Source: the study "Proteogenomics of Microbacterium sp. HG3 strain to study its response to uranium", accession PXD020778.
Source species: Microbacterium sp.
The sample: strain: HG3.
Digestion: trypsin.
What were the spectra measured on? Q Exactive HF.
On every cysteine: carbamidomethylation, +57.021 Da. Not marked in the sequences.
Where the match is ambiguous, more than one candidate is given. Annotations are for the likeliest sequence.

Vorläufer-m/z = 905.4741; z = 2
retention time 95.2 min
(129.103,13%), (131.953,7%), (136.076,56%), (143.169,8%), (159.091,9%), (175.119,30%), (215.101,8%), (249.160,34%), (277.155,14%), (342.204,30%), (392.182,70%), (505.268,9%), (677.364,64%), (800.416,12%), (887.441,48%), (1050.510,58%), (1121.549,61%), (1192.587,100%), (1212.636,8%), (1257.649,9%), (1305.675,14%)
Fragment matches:
136.076	Imm-Y
175.119	y(1)
249.160	a(2)
277.155	b(2)
342.204	internal-LDL
392.182	b(3)
505.268	b(4)
800.416	y(7)
887.441	y(8)
1050.510	y(9)
1121.549	y(10)
1192.587	y(11)
1305.675	y(12)
Likeliest peptide: YLDLLAAYSAVNFGHR [fairly confident, 90%]
Modified residues: none | Calculated mass: 1808.9210 Da | Share of listed intensity explained: 81% | Order not fixed by the main ion series: Y1-L2, A10-H15